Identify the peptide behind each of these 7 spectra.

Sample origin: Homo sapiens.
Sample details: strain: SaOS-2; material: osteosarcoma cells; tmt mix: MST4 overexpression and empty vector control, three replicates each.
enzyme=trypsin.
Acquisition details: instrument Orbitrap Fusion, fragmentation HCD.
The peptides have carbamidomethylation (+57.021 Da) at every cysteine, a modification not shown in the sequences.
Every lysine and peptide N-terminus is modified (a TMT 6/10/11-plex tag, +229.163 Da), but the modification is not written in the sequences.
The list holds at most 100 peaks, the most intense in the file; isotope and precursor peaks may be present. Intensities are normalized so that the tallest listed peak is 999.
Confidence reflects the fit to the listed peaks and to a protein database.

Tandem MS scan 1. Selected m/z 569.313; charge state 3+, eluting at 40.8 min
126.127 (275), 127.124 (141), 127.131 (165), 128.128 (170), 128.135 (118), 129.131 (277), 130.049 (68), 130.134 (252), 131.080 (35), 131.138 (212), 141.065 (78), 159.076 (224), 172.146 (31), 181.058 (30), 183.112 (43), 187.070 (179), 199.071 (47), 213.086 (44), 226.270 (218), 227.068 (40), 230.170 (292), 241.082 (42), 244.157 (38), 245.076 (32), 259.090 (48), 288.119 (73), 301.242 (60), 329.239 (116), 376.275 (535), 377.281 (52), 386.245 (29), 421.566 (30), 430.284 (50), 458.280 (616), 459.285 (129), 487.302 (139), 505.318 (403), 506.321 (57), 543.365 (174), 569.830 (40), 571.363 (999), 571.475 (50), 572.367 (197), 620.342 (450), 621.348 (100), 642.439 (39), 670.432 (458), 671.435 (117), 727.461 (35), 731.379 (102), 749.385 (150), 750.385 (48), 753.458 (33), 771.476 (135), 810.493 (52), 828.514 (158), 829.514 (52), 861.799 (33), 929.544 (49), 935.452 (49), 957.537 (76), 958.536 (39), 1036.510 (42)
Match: VELVTGEEDEK (confidence 0.99)
Assigned peaks: 571.363 b(3); 458.280 b(2); 376.275 y(1); 670.432 b(4); 620.342 y(3); 505.318 y(2); 230.170 cleaved tag; 129.131 reporter ion; 126.127 reporter ion; 130.134 reporter ion; 159.076 internal TG; 131.138 reporter ion; 572.367 b(3) isotope; 187.070 internal GE; 543.365 a(3); 128.128 reporter ion; 127.131 reporter ion; 828.514 b(6); 749.385 y(4); 127.124 reporter ion; 487.302 y(2)-18; 771.476 b(5); 459.285 b(2) isotope; 128.135 reporter ion; 671.435 b(4) isotope; 329.239 b(1); 731.379 y(4)-18; 621.348 y(3) isotope; 141.065 internal TG-18; 957.537 b(7); 288.119 internal TGE; 301.242 a(1); 506.321 y(2) isotope; 829.514 b(6) isotope; 377.281 y(1) isotope; 810.493 b(6)-18; 430.284 a(2); 935.452 y(6); 929.544 a(7); 259.090 internal EE; 750.385 y(4) isotope; 1036.510 y(7); 241.082 internal EE-18; 958.536 b(7) isotope; 642.439 a(4); 244.157 y(2)-18^2; 131.080 internal TG-28; 753.458 b(5)-18; 245.076 internal ED

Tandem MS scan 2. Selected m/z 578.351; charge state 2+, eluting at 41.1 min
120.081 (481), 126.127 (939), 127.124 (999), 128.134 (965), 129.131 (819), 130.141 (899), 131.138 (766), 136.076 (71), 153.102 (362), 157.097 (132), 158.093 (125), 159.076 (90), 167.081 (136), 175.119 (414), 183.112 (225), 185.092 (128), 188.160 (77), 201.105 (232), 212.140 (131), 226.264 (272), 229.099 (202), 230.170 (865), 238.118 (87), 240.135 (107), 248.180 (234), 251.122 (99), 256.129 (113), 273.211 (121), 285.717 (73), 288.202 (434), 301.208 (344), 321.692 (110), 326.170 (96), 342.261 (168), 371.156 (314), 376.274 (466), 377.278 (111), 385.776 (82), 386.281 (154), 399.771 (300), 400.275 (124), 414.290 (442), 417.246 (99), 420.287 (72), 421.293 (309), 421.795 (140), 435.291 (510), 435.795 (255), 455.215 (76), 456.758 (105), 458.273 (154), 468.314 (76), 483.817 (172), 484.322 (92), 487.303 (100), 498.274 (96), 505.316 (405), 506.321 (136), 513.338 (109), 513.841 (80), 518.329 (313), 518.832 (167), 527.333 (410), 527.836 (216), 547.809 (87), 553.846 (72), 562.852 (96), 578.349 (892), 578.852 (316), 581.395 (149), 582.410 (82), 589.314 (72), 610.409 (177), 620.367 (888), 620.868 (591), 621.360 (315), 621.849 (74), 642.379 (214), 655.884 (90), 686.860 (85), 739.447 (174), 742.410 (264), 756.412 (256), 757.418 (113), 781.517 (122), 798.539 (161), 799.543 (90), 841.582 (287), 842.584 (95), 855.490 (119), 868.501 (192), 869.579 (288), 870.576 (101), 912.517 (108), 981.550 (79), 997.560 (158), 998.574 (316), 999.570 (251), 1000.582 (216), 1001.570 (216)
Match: ALPVEELR (confidence 0.99)
Assigned peaks: 127.124 reporter ion; 128.134 reporter ion; 126.127 reporter ion; 130.141 reporter ion; 578.349 p^2; 230.170 cleaved tag; 129.131 reporter ion; 131.138 reporter ion; 414.290 b(2); 288.202 y(2); 175.119 y(1); 301.208 b(1); 578.852 p^2 isotope; 742.410 y(6); 868.501 b(6); 610.409 b(4); 739.447 b(5); 158.093 y(1)-17; 273.211 a(1); 855.490 y(7); 417.246 y(3)

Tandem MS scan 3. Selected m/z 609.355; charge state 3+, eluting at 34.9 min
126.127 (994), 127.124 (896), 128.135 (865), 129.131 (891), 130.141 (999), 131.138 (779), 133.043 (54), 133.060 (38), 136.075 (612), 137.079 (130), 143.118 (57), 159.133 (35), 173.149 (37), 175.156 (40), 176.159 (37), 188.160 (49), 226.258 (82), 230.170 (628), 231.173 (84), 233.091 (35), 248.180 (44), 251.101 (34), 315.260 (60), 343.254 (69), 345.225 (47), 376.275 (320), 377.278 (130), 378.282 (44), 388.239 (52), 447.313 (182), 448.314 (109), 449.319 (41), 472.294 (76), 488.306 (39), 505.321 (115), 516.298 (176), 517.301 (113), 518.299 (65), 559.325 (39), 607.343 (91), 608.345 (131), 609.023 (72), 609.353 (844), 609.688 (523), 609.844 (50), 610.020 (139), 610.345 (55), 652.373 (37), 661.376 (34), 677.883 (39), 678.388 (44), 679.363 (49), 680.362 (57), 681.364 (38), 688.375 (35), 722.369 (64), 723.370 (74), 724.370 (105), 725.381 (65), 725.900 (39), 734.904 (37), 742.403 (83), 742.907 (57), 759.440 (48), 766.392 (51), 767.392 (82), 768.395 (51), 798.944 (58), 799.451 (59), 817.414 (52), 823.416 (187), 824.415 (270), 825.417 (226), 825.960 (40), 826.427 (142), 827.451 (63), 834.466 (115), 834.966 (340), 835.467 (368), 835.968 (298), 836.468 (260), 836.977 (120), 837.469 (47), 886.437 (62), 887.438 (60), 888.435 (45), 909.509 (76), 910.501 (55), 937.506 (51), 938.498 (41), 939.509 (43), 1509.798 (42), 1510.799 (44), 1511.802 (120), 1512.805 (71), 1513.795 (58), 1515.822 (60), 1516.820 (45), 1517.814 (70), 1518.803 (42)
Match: IESEEFKEK (confidence 0.99)
Assigned peaks: 130.141 reporter ion; 126.127 reporter ion; 127.124 reporter ion; 129.131 reporter ion; 128.135 reporter ion; 609.353 p^3; 131.138 reporter ion; 230.170 cleaved tag; 609.688 p^3 isotope; 376.275 y(1); 610.020 p^3 2nd isotope; 377.278 y(1) isotope; 505.321 y(2); 231.173 cleaved tag isotope; 742.403 y(8)^2; 472.294 b(2); 343.254 b(1); 315.260 a(1); 742.907 y(8)^2 isotope; 817.414 b(5); 378.282 y(1) 2nd isotope; 678.388 y(7)^2 isotope; 677.883 y(7)^2; 725.900 b(8)^2; 559.325 b(3); 652.373 b(7)-18^2; 688.375 b(4); 661.376 b(7)^2

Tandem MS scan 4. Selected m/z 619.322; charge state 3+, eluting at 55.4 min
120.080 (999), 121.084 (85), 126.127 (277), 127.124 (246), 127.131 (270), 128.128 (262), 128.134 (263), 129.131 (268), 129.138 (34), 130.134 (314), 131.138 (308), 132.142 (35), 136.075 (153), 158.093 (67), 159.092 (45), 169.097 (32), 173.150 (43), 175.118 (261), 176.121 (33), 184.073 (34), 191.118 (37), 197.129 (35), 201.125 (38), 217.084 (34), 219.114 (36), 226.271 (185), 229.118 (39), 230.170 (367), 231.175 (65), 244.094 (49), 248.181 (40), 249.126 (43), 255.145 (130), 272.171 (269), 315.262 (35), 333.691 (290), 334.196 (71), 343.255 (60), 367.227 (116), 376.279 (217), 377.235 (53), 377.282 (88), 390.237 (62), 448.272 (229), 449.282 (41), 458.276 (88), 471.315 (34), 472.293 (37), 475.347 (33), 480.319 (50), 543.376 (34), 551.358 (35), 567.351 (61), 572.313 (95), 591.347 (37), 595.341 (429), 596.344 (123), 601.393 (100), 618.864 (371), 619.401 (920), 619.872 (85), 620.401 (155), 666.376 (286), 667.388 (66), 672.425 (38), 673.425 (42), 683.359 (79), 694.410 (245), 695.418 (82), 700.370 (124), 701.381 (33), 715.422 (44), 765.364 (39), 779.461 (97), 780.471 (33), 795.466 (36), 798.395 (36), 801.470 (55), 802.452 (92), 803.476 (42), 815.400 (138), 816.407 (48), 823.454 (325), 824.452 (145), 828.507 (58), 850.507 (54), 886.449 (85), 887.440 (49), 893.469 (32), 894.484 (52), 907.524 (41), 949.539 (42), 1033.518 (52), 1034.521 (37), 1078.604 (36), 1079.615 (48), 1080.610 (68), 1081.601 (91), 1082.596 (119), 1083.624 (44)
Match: FAFVEFADQNSVPR (confidence 0.99)
Assigned peaks: 120.080 imm. F; 595.341 b(3); 230.170 cleaved tag; 823.454 b(5); 130.134 reporter ion; 131.138 reporter ion; 126.127 reporter ion; 127.131 reporter ion; 272.171 y(2); 129.131 reporter ion; 128.134 reporter ion; 128.128 reporter ion; 175.118 y(1); 127.124 reporter ion; 694.410 b(4); 448.272 b(2); 824.452 b(5) isotope; 815.400 y(7); 255.145 y(2)-17; 700.370 y(6); 596.344 b(3) isotope; 572.313 y(5); 458.276 y(4); 121.084 imm. F isotope; 886.449 y(8); 695.418 b(4) isotope; 683.359 y(6)-17; 158.093 y(1)-17; 231.175 cleaved tag isotope; 567.351 a(3); 377.235 b(1); 1033.518 y(9); 244.094 internal DQ; 816.407 y(7) isotope; 229.118 internal VE; 201.125 internal VE-28; 191.118 internal AF-28; 1034.521 y(9) isotope; 219.114 internal AF; 197.129 internal VP; 132.142 reporter ion isotope; 129.138 reporter ion; 176.121 y(1) isotope

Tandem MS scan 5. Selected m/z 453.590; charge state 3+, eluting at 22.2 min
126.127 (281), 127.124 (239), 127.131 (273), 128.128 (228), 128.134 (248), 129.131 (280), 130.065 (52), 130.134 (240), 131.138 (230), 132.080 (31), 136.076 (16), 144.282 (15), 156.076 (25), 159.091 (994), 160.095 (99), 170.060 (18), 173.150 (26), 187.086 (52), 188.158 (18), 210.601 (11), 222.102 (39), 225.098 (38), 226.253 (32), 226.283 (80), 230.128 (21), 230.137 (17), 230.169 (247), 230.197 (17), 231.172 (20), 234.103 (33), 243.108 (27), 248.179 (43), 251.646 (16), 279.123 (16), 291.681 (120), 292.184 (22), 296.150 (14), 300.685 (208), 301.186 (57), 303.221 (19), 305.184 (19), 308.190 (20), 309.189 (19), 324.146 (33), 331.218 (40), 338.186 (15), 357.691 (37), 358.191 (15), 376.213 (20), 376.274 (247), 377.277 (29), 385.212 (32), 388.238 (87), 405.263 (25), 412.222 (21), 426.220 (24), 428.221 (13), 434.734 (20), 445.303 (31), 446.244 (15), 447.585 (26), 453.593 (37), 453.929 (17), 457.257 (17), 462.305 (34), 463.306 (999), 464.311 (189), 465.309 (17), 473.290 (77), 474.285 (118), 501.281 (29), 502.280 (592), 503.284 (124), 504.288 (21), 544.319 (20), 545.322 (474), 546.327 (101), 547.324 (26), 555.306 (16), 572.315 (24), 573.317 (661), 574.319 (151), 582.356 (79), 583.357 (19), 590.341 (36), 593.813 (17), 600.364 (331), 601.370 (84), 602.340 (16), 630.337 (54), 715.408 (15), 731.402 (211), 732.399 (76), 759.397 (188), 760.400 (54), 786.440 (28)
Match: TGNAWHSK (confidence 0.99)
Assigned peaks: 463.306 y(2); 159.091 imm. W; 573.317 b(4); 502.280 b(3); 545.322 a(4); 600.364 y(3); 126.127 reporter ion; 129.131 reporter ion; 127.131 reporter ion; 128.134 reporter ion; 376.274 y(1); 230.169 cleaved tag; 130.134 reporter ion; 127.124 reporter ion; 131.138 reporter ion; 128.128 reporter ion; 731.402 a(5); 300.685 y(3)^2; 464.311 y(2) isotope; 759.397 b(5); 574.319 b(4) isotope; 503.284 b(3) isotope; 291.681 y(3)-18^2; 474.285 a(3); 546.327 a(4) isotope; 160.095 imm. W isotope; 388.238 b(2); 601.370 y(3) isotope; 582.356 y(3)-18; 732.399 a(5) isotope; 301.186 y(3)^2 isotope; 760.400 b(5) isotope; 331.218 b(1); 225.098 internal HS; 324.146 internal WH; 385.212 y(4)-17^2; 377.277 y(1) isotope; 786.440 y(4); 243.108 internal GNA; 447.585 p-18^3; 292.184 y(3)-18^2 isotope; 504.288 b(3) 2nd isotope; 231.172 cleaved tag isotope; 303.221 a(1); 583.357 y(3)-18 isotope; 465.309 y(2) 2nd isotope; 555.306 b(4)-18; 296.150 internal WH-28

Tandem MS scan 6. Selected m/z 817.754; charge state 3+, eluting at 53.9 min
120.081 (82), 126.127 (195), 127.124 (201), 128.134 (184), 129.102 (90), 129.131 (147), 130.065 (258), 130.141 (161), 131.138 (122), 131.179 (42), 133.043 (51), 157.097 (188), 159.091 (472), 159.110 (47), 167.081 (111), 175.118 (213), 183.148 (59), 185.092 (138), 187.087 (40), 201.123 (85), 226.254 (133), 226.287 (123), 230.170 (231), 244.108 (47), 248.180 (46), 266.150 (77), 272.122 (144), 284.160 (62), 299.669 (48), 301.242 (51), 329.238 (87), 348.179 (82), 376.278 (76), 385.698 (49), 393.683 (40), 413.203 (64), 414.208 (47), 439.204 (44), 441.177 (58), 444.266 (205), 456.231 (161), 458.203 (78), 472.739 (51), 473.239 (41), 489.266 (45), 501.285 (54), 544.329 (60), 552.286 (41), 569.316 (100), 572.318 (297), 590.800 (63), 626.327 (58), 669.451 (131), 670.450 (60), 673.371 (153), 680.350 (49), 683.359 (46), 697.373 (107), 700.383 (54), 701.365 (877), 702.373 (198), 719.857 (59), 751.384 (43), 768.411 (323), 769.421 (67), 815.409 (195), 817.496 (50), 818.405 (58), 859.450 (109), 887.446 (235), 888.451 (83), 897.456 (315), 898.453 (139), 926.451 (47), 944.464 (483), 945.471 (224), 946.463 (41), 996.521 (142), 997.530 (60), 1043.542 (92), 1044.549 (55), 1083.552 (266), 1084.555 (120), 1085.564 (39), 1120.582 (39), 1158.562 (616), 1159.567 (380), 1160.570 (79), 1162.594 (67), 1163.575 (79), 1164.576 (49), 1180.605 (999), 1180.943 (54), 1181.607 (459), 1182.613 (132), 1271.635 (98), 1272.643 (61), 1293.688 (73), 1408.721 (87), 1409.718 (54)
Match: VDGAEWGVDLPSVEAQLGSHR (confidence 0.99)
Assigned peaks: 1180.605 y(11); 701.365 b(5); 1158.562 b(9); 944.464 b(7); 159.091 imm. W; 1181.607 y(11) isotope; 1159.567 b(9) isotope; 768.411 y(7); 897.456 y(8); 572.318 b(4); 1083.552 y(10); 887.446 b(6); 230.170 cleaved tag; 945.471 b(7) isotope; 175.118 y(1); 444.266 b(2); 127.124 reporter ion; 702.373 b(5) isotope; 126.127 reporter ion; 157.097 internal GV; 128.134 reporter ion; 130.141 reporter ion; 456.231 y(4); 673.371 a(5); 129.131 reporter ion; 272.122 internal GVD; 996.521 y(9); 898.453 y(8) isotope; 185.092 internal PS; 1182.613 y(11) 2nd isotope; 131.138 reporter ion; 1084.555 y(10) isotope; 167.081 internal PS-18; 859.450 a(6); 697.373 y(6); 569.316 y(5); 1271.635 b(10); 1043.542 b(8); 129.102 internal GV-28; 1408.721 y(13); 329.238 b(1); 888.451 b(6) isotope; 1163.575 y(11)-17; 1160.570 b(9) 2nd isotope; 458.203 internal WGVD; 266.150 internal PSV-18; 1293.688 y(12); 1162.594 y(11)-18; 769.421 y(7) isotope; 413.203 internal DLPS; 590.800 y(11)^2; 284.160 internal PSV; 1272.643 b(10) isotope; 544.329 a(4); 997.530 y(9) isotope; 1044.549 b(8) isotope; 1409.718 y(13) isotope; 501.285 b(3); 301.242 a(1); 680.350 y(6)-17; 1164.576 y(11)-17 isotope; 244.108 internal WG; 926.451 b(7)-18; 683.359 b(5)-18; 439.204 y(4)-17; 751.384 y(7)-17; 552.286 y(5)-17; 1085.564 y(10) 2nd isotope

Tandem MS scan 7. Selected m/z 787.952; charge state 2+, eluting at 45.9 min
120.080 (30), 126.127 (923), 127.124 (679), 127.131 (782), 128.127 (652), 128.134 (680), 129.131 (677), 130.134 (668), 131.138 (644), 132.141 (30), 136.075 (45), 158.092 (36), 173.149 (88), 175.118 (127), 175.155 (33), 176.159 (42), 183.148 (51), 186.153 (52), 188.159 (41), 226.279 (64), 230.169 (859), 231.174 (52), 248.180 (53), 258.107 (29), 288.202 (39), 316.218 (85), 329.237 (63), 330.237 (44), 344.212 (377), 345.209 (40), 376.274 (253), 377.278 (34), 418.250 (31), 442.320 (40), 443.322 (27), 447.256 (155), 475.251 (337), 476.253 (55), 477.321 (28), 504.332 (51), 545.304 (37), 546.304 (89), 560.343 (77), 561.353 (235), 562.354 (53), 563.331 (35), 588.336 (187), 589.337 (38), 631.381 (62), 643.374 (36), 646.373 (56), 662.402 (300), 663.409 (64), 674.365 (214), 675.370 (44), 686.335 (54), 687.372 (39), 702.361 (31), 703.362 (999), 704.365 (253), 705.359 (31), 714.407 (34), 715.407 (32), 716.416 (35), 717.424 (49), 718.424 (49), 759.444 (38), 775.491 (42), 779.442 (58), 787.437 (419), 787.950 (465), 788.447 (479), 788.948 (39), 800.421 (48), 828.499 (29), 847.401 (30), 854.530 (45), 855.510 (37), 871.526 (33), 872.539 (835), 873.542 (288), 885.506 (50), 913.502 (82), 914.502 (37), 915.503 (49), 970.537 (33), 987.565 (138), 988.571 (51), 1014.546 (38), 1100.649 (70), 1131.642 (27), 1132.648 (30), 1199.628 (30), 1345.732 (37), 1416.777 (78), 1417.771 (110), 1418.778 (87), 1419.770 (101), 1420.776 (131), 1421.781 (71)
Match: NMLDPITGQK (confidence 0.99)
Assigned peaks: 703.362 b(4); 126.127 reporter ion; 230.169 cleaved tag; 872.539 y(6); 127.131 reporter ion; 128.134 reporter ion; 127.124 reporter ion; 129.131 reporter ion; 130.134 reporter ion; 128.127 reporter ion; 131.138 reporter ion; 788.447 p^2 isotope; 787.950 p^2; 344.212 b(1); 475.251 b(2); 662.402 y(4); 873.542 y(6) isotope; 704.365 b(4) isotope; 376.274 y(1); 561.353 y(3); 588.336 b(3); 447.256 a(2); 987.565 y(7); 316.218 a(1); 913.502 b(6); 560.343 a(3); 1100.649 y(8); 663.409 y(4) isotope; 779.442 p-17^2; 476.253 b(2) isotope; 686.335 b(4)-17; 562.354 y(3) isotope; 231.174 cleaved tag isotope; 504.332 y(2); 988.571 y(7) isotope; 885.506 a(6); 800.421 b(5); 854.530 y(6)-18; 675.370 a(4); 775.491 y(5); 788.948 p^2 2nd isotope; 589.337 b(3) isotope; 1014.546 b(7); 914.502 b(6) isotope; 855.510 y(6)-17; 377.278 y(1) isotope; 970.537 y(7)-17; 1199.628 b(9); 132.141 reporter ion isotope